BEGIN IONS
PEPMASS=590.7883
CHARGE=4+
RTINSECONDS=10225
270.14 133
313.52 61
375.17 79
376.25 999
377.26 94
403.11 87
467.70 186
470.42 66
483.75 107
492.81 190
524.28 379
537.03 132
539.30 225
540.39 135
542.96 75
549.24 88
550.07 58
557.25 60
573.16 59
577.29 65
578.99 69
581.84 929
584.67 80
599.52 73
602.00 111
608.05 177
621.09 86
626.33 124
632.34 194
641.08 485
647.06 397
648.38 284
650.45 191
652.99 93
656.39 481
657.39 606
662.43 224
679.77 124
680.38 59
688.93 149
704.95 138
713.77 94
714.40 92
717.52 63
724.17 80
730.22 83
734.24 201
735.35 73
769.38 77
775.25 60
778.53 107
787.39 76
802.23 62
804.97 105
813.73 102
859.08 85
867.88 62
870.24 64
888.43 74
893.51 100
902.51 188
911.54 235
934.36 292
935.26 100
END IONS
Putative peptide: TAFDDAIAELDTLNEDSYK(+229.16)
Estimated confidence: almost certain, 99%
Molecular formula: C100[13C]4H159N22[15N]O39
Monoisotopic mass: 2359.1270 Da
Intensity explained: 55%
Bond coverage: 11 of 18
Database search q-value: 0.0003
Protein: 14-3-3 protein gamma (YWHAG, P61981)
Residues: 199-217
Measured neutral mass: 2359.124 Da
Order not shown by the fragments: T1-A6, N14-D16
Fragment ions: 376.25 [y1]; 581.84 [b11^2]; 657.39 [y9^2]; 524.28 [b10^2]; 934.36 [b9]; 911.54 [b17^2]; 539.30 [y2]; 734.24 [b7]; 632.34 [b12^2]; 492.81 [y6^2]; 902.51 [b17-H2O^2]; 467.70 [b9^2]; 688.93 [b13^2]; 270.14 [y2^2]; 626.33 [y3]; 778.53 [y11^2]; 813.73 [y12^2]; 935.26 [b9+i]; 713.77 [y10^2]; 377.26 [y1+i]; 621.09 [b6]; 859.08 [b16-H2O^2]; 769.38 [y11-H2O^2]; 787.39 [b8-H2O]; 735.35 [b7+i]; 867.88 [b16^2]

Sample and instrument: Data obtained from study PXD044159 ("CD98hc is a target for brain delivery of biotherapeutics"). The sample comes from Homo sapiens. The digesting enzyme was trypsin. Instrument: Orbitrap Fusion, CID. Fragment m/z values are accurate only to about 0.5.